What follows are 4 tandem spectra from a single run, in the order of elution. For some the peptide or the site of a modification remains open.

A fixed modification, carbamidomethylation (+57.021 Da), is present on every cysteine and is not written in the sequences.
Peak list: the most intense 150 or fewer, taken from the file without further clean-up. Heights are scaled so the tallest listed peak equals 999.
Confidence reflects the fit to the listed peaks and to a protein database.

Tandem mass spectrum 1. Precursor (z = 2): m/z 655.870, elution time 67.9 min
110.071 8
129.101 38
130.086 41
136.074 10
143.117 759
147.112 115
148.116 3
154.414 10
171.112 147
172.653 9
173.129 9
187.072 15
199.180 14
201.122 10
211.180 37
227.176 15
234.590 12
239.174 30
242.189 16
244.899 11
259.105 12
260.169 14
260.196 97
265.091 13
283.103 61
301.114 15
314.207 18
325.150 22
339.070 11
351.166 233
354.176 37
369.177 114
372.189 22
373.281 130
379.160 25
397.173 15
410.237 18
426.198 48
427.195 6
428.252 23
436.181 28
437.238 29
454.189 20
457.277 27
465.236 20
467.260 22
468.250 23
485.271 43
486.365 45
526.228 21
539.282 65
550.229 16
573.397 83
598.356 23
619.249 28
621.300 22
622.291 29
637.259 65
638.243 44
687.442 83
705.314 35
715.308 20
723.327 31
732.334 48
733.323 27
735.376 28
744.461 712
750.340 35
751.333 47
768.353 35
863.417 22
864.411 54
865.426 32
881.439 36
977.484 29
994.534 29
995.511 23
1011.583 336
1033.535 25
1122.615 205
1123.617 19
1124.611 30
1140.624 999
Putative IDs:
  GIEN[Ammonia-loss]GIGNSILIK [medium]
Identified fragments:
1140.624  y(11)
143.117  a(2)
744.461  y(7)
1011.583  y(10)
1122.615  y(11)-H2O
171.112  b(2)
373.281  y(3)
147.112  y(1)
369.177  a(4)
260.196  y(2)
687.442  y(6)
573.397  y(5)
426.198  a(5)
486.365  y(4)
130.086  y(1)-NH3
129.101  y(1)-H2O
436.181  b(5)-H2O
1033.535  b(11)-H2O
379.160  b(4)-H2O
428.252  NSIL internal
372.189  IGNS internal
325.150  N[Ammonia-loss]GIG internal
454.189  b(5)
1123.617  y(11)-H2O M+1
314.207  SIL internal
242.189  y(2)-H2O
227.176  IL internal
397.173  b(4)
199.180  IL-CO internal
259.105  GNS internal
201.122  SI internal
173.129  SI-CO internal
148.116  y(1) M+1

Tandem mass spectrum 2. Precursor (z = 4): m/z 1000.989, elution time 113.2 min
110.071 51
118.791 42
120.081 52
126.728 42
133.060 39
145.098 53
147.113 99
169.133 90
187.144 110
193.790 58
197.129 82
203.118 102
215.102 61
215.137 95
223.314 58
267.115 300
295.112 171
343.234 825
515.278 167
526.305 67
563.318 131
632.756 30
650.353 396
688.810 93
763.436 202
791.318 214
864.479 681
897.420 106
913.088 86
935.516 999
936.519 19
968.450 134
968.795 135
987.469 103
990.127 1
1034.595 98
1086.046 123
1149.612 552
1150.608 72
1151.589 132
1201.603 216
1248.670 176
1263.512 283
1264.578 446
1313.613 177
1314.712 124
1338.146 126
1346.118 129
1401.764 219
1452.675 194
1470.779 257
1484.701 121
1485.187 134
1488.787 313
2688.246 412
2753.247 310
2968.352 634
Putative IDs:
  M[Dioxidation]FSTGNHPVEMLLPLHHLM[Oxidation]EAGFDVDVATLSGYPVK [very low]
  MFSTGNHPVEM[Dioxidation]LLPLHHLM[Oxidation]EAGFDVDVATLSGYPVK [very low]
Identified fragments (first sequence):
935.516  y(9)
343.234  y(3)
864.479  y(8)
1149.612  y(11)
650.353  y(6)
2753.247  b(24)
1263.512  b(11)
763.436  y(7)
1248.670  y(12)
563.318  y(5)
187.144  TL-CO internal
987.469  b(17)^2+
147.113  y(1)
1034.595  y(10)
215.137  TL internal
688.810  b(12)^2+
169.133  PV-CO internal
197.129  PV internal
1150.608  y(11) M+1
215.102  DV internal
120.081  immonium F
110.071  immonium H
936.519  y(9) M+1

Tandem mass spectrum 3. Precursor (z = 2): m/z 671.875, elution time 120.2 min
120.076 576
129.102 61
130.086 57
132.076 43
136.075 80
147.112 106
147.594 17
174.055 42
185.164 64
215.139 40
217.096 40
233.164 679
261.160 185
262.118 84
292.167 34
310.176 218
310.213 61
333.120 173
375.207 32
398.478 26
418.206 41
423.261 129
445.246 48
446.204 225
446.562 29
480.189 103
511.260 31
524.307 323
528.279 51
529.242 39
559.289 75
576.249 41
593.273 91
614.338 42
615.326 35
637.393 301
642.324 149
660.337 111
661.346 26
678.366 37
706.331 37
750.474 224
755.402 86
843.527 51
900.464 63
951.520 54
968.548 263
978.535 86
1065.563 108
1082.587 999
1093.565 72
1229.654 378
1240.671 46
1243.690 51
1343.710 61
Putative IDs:
  LFNW[Dioxidation]LLTLYK [fairly high]
Mods: dioxidation on W4
Calculated mass: 1341.7333 Da
Species: Staphylococcus aureus
Identified fragments:
1082.587  y(8)
233.164  a(2)
1229.654  y(9)
524.307  y(4)
637.393  y(5)
968.548  y(7)
446.204  NW[Dioxidation]L internal
750.474  y(6)
310.176  y(2)
261.160  b(2)
333.120  NW[Dioxidation] internal
423.261  y(3)
1065.563  y(8)-NH3
147.112  y(1)
480.189  FNW[Dioxidation] internal
593.273  b(4)
262.118  FN internal
136.075  immonium Y
559.289  NW[Dioxidation]LL internal
129.102  y(1)-H2O
130.086  y(1)-NH3
951.520  y(7)-NH3
445.246  W[Dioxidation]LL internal
576.249  b(4)-NH3
215.139  LT internal
615.326  y(9)^2+
292.167  y(2)-H2O
375.207  b(3)

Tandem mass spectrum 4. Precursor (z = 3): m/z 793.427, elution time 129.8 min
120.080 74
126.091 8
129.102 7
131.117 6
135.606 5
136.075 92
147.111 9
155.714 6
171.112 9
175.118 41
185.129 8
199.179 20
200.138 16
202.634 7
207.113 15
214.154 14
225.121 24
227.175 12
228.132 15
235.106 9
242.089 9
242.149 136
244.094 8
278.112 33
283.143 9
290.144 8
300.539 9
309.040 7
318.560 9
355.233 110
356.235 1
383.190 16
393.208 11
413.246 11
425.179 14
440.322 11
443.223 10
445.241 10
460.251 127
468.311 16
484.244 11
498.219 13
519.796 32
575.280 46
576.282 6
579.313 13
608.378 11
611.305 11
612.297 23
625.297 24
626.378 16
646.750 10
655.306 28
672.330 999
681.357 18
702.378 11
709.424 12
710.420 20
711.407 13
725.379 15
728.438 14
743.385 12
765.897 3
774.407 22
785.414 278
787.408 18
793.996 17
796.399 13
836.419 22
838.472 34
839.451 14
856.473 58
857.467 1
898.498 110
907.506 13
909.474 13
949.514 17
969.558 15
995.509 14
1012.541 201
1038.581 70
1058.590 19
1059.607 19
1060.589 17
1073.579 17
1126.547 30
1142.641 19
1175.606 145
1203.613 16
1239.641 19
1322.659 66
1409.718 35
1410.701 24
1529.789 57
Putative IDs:
  IQLLGTTELSFYNLLPDK[Acetyl]DR [fairly high]
Mods: acetylation on K18
Calculated mass: 2377.2529 Da
Species: Staphylococcus aureus
Identified fragments:
672.330  y(5)
785.414  y(6)
1012.541  y(8)
1175.606  y(9)
242.149  b(2)
460.251  y(3)
355.233  b(3)
898.498  y(7)
136.075  immonium Y
120.080  immonium F
1038.581  b(10)-H2O
1322.659  y(10)
856.473  b(8)
575.280  y(4)
175.118  y(1)
1409.718  y(11)
838.472  b(8)-H2O
278.112  YN internal
655.306  y(5)-NH3
225.121  b(2)-NH3
199.179  LL-CO internal
787.408  prec-H2O^3+
468.311  b(4)
383.190  PDK[Acetyl] internal
626.378  b(6)
200.138  NL-CO internal
969.558  b(9)
228.132  NL internal
207.113  SF-CO internal
839.451  b(8)-NH3
214.154  a(2)
425.179  FYN internal
995.509  y(8)-NH3
498.219  PDK[Acetyl]D internal
227.175  LL internal
709.424  b(7)-H2O
608.378  b(6)-H2O
393.208  y(6)^2+
440.322  a(4)
443.223  y(3)-NH3
235.106  SF internal
171.112  LG internal
290.144  y(2)
126.091  immonium K(ac)-NH3
576.282  y(4) M+1
356.235  b(3) M+1

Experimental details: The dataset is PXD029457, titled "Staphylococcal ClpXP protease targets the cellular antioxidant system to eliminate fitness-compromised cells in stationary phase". The specimen is from Staphylococcus aureus. The study asks how Staphylococcus aureus maintains population fitness in stationary phase after growth with excess glucose, proposing that acetate-induced protein damage triggers ClpXP-dependent cell death by degrading antioxidant capacity. Proteomes of a clpP mutant and wild type were compared in stationary phase, with three biological replicates per group. The protease used was trypsin. The instrument was Orbitrap Fusion Lumos.